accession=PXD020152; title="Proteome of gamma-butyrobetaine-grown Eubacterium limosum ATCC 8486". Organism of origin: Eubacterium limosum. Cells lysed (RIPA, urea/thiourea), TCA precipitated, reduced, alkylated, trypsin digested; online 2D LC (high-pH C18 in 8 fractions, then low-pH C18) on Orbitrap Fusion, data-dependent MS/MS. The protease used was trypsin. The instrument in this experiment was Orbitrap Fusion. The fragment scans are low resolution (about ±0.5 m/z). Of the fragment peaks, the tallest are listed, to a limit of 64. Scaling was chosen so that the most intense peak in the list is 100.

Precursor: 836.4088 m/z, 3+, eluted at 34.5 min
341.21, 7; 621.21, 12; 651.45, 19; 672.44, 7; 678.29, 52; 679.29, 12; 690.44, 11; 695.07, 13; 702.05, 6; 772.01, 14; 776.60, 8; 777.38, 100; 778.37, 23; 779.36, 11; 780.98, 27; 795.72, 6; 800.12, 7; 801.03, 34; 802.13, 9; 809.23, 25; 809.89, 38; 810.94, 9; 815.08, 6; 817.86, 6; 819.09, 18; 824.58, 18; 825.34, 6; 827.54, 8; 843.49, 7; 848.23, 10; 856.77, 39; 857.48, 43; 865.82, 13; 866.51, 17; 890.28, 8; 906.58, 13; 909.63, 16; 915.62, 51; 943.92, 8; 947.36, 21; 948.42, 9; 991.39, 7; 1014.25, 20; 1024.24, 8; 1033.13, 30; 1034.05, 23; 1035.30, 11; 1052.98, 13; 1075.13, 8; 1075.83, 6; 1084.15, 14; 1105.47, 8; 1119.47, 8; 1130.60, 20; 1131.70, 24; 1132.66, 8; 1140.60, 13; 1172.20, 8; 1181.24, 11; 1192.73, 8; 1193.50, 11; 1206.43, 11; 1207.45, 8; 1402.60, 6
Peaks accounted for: 341.21 (b(3)), 621.21 (y(6)), 651.45 (y(13)++), 672.44 (b(6)-H2O), 678.29 (y(7)), 679.29 (y(7) isotope), 690.44 (b(6)), 695.07 (y(14)++), 702.05 (b(13)++), 772.01 (y(16)-H2O++), 777.38 (y(8)), 778.37 (y(8) isotope), 780.98 (y(16)++), 809.23 (b(15)++), 856.77 (b(16)-H2O++), 865.82 (b(16)++), 890.28 (y(9)), 906.58 (b(17)-H2O++), 909.63 (y(18)++), 915.62 (b(17)++), 943.92 (b(18)++), 947.36 (b(8)), 948.42 (b(8) isotope), 991.39 (y(10)), 1024.24 (b(19)++), 1052.98 (b(20)++), 1075.13 (y(21)-H2O++), 1084.15 (y(21)++), 1105.47 (y(11)), 1119.47 (b(10)), 1130.60 (b(22)++), 1131.70 (y(22)-H2O++), 1140.60 (y(22)++), 1172.20 (b(23)-H2O++), 1181.24 (b(23)++), 1206.43 (b(11)), 1207.45 (b(11) isotope), 1402.60 (b(13))
ID: NIIDSFEQN[Deamidated]GSPVNTIVGC[Carbamidomethyl]GGVTK [0.95]
Modifications: deamidation on N9 and carbamidomethylation on C19; Theoretical neutral mass: 2506.2010 Da; Mass error: +1.4 ppm; Matched intensity: 64%; Bond coverage: 16 of 23; Measured neutral mass: 2506.205 Da; Order taken from the database: N1-I2, D4-F6, E7-Q8, N9-G10, P12-V13, G21-V22